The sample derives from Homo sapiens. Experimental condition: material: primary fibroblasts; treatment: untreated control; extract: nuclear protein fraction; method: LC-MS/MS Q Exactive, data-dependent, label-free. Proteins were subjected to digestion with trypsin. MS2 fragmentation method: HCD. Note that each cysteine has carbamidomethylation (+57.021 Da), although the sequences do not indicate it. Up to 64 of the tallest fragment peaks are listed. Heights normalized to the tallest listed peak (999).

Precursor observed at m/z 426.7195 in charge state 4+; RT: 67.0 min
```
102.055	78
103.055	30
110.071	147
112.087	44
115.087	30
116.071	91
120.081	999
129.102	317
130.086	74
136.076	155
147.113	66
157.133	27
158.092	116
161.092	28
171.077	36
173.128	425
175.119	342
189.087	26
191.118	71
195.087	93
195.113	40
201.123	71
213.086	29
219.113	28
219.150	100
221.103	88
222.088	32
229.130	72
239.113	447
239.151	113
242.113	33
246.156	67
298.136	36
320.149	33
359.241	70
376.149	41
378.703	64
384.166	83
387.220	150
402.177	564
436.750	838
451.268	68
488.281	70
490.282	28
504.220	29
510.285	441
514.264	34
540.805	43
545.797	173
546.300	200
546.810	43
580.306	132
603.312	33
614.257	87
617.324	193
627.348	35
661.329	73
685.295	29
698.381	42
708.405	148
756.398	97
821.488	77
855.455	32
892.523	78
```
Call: THYPDAFVREELAR
ID confidence: 99%
Monoisotopic mass: 1702.8427 Da
Protein match: Paired mesoderm homeobox protein 2 (PRRX2, Q99811)
Organism: Homo sapiens
Precursor neutral mass: 1702.849 Da
Residues the ladder does not order: T1-H2
Matched peaks:
- 175.119: y1
- 246.156: y2
- 359.241: y3
- 488.281: y4
- 617.324: y5
- 387.220: y6 2+
- 436.750: y7 2+
- 510.285: y8 2+
- 603.312: y10 2+
- 239.113: b2
- 402.177: b3
- 614.257: b5
- 685.295: b6
- 158.092: y1-NH3
- 229.130: y2-NH3
- 756.398: y6-NH3
- 378.703: y6-NH3 2+
- 221.103: b2-H2O
- 384.166: b3-H2O
- 191.118: AF-CO internal
- 213.086: PD internal
- 219.113: AF internal
- 376.149: YPD internal
- 514.264: VREE internal
- 102.055: immonium E
- 110.071: immonium H
- 112.087: immonium R-NH3
- 120.081: immonium F
- 136.076: immonium Y